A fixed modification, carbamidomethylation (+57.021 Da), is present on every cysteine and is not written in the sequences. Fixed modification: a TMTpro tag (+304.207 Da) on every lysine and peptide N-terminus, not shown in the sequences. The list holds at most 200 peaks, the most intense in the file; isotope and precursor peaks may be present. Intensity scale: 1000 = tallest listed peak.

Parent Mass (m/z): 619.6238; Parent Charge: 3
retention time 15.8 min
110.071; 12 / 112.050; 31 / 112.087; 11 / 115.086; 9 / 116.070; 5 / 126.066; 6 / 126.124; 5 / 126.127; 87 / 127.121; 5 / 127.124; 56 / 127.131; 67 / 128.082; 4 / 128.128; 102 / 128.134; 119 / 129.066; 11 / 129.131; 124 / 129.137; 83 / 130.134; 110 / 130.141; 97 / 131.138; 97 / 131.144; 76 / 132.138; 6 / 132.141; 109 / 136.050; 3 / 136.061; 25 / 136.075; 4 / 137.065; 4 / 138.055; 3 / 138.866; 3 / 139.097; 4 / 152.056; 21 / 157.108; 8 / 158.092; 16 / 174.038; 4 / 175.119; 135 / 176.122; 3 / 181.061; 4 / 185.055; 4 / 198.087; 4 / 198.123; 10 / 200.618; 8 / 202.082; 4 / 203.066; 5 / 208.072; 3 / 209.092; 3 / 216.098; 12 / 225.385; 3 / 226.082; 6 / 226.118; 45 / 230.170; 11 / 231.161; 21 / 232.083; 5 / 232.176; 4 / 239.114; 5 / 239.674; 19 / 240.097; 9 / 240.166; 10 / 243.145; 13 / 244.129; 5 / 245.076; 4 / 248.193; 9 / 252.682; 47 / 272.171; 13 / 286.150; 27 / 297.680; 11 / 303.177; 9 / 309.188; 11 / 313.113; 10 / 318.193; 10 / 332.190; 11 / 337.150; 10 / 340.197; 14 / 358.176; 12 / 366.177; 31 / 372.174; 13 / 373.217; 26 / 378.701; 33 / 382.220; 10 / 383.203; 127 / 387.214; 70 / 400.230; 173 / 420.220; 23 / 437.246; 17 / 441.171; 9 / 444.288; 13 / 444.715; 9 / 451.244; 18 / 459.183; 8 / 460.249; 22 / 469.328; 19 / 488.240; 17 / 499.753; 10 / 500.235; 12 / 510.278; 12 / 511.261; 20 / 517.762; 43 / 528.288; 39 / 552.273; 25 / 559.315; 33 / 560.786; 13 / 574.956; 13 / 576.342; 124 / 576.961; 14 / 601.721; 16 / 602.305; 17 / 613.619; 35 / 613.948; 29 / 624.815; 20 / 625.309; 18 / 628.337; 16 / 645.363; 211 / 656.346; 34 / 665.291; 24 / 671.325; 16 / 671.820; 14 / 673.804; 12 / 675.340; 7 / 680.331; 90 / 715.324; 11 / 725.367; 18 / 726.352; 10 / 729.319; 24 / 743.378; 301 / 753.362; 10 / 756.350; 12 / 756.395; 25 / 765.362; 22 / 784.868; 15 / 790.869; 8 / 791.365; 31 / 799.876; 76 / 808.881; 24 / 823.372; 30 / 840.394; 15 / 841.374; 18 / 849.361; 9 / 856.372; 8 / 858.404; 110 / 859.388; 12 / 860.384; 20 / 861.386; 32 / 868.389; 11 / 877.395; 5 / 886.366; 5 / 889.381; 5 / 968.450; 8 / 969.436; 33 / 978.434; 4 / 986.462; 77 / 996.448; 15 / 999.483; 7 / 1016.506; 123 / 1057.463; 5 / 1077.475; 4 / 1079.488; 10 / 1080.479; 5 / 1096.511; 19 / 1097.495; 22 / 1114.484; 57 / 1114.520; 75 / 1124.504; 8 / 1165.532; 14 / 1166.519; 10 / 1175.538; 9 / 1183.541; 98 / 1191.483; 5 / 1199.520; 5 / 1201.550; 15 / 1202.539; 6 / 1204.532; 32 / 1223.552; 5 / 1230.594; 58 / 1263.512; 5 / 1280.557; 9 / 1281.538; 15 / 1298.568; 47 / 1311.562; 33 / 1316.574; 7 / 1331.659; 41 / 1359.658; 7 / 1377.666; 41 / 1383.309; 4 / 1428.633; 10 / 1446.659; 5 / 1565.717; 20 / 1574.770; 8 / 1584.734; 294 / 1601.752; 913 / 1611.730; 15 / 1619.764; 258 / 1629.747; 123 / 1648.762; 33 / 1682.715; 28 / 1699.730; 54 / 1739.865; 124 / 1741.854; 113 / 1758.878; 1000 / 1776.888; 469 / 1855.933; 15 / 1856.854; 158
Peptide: RDS(+79.97)QQDSQQPQR, probability 99%
Precursor mass error: -0.2 ppm
Bond coverage: 11 of 11
Source protein: RIKEN cDNA 2900026A02 gene (2900026A02Rik, A0A1B0GR85)
Taxon: Mus musculus
Residues whose order the peaks leave open: none
Fragment assignments: 743.38 (y6); 645.36 (b3-98); 400.23 (y3); 1856.85 (p); 175.12 (y1); 383.20 (y3-17); 129.13 (reporter ion); 576.34 (b2); 1016.51 (b6-98); 128.13 (reporter ion); 130.13 (reporter ion); 858.40 (y7); 132.14 (reporter ion); 128.13 (reporter ion); 1183.54 (y10-98); 130.14 (reporter ion); 131.14 (reporter ion); 680.33 (b9-98^2); 126.13 (reporter ion); 129.14 (reporter ion); 986.46 (y8); 131.14 (reporter ion); 1114.52 (y9); 387.21 (b4-98^2); 127.13 (reporter ion); 1114.48 (b6); 127.12 (reporter ion); 1298.57 (y11-98); 528.29 (y4); 613.62 (p-18^3); 656.35 (y5); 1311.56 (b8-18); 969.44 (y8-17); 559.32 (b2-17); 613.95 (p-18^3 isotope); 286.15 (y2-17); 552.27 (b7-98^2); 729.32 (b9^2); 665.29 (b8^2); 1097.50 (y9-17); 231.16 (b1^2); 511.26 (y4-17); 1096.51 (y9-18); 841.37 (y7-17); 451.24 (b5-98^2); 725.37 (y6-18); 158.09 (y1-17); 840.39 (y7-18); 372.17 (b3^2); 500.24 (b5^2); 510.28 (y4-18); 112.09 (R-17 immonium); 382.22 (y3-18); 726.35 (y6-17); 303.18 (y2); 968.45 (y8-18); 459.18 (internal QQDS); 200.62 (y3^2); 157.11 (y1-18); 1359.66 (b9-98); 132.14 (reporter ion); 127.12 (reporter ion); 1263.51 (y10-18); 126.12 (reporter ion); 176.12 (y1 isotope)

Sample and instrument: Sample: Mus musculus. Conditions of this sample: material: chondrocytes; extract: phosphopeptide enriched (Fe-NTA); fraction: 02. Digestion was done with trypsin. For these measurements the instrument was Orbitrap Fusion Lumos.